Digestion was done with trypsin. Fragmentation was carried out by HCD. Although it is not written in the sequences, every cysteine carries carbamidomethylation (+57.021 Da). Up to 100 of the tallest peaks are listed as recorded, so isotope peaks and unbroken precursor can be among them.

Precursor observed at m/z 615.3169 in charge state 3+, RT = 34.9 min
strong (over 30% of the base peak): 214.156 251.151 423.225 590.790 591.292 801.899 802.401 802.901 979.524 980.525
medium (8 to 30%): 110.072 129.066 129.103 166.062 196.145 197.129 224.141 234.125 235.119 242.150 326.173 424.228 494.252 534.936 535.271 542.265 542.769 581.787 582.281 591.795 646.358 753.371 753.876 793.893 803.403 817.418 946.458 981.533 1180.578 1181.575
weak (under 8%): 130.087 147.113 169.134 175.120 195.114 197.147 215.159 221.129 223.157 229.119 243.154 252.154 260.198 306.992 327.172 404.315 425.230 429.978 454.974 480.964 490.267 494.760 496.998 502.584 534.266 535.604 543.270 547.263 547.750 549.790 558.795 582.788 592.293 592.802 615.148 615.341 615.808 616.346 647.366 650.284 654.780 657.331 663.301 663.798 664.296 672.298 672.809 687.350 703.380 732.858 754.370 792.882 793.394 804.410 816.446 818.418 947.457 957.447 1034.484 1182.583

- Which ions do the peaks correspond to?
  H immonium (110.072); y1-18 (129.103); y1-17 (130.087); y1 (147.113); PP internal (195.114); a2 (214.156); a2 isotope (215.159); b2-18 (224.141); LD internal (229.119); PH internal (235.119); b2 (242.150); b2 isotope (243.154); y2 (260.198); PLD internal (326.173); PPLD internal (423.225); PPLD internal isotope (424.228); PPLD internal 2nd isotope (425.230); y14^3+ (502.584); y15^3+ (534.936); y15^3+ isotope (535.271); y15^3+ 2nd isotope (535.604); y10^2+ (542.265); y10^2+ isotope (542.769); y10^2+ 2nd isotope (543.270); y11-18^2+ (581.787); y11-17^2+ (582.281); y11-17^2+ isotope (582.788); y11^2+ (590.790); y11^2+ isotope (591.292); y11^2+ 2nd isotope (591.795); y11^2+ 3rd isotope (592.293); y6 (646.358); y6 isotope (647.366); y7 (703.380); y14^2+ (753.371); y14^2+ isotope (753.876); b15^2+ (792.882); y15-17^2+ (793.394); y15-17^2+ isotope (793.893); y15^2+ (801.899); y15^2+ isotope (802.401); y15^2+ 2nd isotope (802.901); y15^2+ 3rd isotope (803.403); y8 (817.418); y8 isotope (818.418); y9 (946.458); y9 isotope (947.457); y11 (1180.578); y11 isotope (1181.575); y11 2nd isotope (1182.583)

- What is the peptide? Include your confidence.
  QIPPLDPHENGNNGTIK (near certain, 99%)